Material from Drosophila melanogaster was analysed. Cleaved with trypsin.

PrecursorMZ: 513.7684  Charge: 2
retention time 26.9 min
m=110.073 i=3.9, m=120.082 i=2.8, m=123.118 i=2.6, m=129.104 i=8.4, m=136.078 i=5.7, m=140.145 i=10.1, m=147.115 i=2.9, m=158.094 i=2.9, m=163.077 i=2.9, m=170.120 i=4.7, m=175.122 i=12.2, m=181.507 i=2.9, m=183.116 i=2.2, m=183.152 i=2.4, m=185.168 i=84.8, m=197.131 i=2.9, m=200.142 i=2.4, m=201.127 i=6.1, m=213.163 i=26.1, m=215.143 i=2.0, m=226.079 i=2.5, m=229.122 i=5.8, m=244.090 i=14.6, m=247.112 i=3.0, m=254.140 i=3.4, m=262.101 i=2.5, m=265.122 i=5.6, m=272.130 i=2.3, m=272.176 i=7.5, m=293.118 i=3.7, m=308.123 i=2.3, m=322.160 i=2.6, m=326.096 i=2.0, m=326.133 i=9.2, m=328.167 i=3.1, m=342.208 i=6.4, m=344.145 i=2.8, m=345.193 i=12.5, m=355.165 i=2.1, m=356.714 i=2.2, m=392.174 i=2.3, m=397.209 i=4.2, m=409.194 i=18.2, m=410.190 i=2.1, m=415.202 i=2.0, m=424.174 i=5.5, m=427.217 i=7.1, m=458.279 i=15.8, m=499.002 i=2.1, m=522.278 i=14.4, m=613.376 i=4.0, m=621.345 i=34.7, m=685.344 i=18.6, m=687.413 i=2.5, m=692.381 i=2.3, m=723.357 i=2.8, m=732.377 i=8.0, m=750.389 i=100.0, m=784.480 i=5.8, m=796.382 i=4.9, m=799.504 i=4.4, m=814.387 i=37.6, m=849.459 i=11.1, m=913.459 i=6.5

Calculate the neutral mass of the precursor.
Take the m/z, subtract 1.00728, multiply what remains by 2, and you get 1025.522 Da.

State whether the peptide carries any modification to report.
Yes. To report: oxidation on M7.

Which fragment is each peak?
y1 = 175.122, y2 = 322.160, y3 = 409.194, y4 = 522.278, y5 = 685.344, y6 = 814.387, y7 = 913.459, b2 = 213.163, b3 = 342.208, y1-NH3 = 158.094, y3-CH4SO = 345.193, y4-CH4SO = 458.279, y5-CH4SO = 621.345, y6-CH4SO = 750.389, y6-H2O = 796.382, y7-CH4SO = 849.459, a2 = 185.168, Y immonium = 136.078

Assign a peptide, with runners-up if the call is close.
LVEYLSM(ox)R - 99%

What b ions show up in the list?
b2 and b3.